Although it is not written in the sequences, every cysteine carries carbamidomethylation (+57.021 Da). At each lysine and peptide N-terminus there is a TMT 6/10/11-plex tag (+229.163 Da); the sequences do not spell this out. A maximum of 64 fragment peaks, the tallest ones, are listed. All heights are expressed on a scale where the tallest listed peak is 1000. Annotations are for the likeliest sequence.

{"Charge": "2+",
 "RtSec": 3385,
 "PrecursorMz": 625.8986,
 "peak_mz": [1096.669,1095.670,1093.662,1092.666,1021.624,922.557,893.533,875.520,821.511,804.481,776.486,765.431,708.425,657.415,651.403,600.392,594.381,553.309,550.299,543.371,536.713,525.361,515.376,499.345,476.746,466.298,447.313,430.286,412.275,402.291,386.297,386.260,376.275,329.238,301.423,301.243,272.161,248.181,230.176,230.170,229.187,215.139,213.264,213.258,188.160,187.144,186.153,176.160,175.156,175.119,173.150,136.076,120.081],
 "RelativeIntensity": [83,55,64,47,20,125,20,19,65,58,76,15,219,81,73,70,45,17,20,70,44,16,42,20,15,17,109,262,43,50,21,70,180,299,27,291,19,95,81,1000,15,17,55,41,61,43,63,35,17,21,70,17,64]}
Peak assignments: 120.081 -> imm. F; 187.144 -> int. TI-CO; 215.139 -> int. TI; 230.170 -> whole tag; 272.161 -> int. TIG; 301.243 -> a1; 329.238 -> b1; 376.275 -> y1; 402.291 -> a2; 412.275 -> b2-H2O; 430.286 -> b2; 447.313 -> y2; 515.376 -> a3; 525.361 -> b3-H2O; 543.371 -> b3; 594.381 -> y3; 600.392 -> b4; 651.403 -> y4; 657.415 -> b5; 708.425 -> y5; 776.486 -> a6; 804.481 -> b6; 821.511 -> y6; 875.520 -> b7; 922.557 -> y7
Rank 1: VTIGGFAK (prob. 0.99)
Explained intensity: 75%; Bonds covered: 7 of 7; Protein's organism: Mus musculus; Neutral mass: 1249.783 Da

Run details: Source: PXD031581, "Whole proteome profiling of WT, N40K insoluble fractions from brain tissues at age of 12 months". Taxon: Mus musculus. Experimental condition: run type: fraction series; material: hippocampus; time: 12 months of age; extract: RIPA-insoluble fraction (8 M urea, 2% SDS); tmt mix: wild type and N40K transgenic; fraction: 32. Digestion enzyme: trypsin. Instrument used: Q Exactive HF. Fragmentation used: HCD.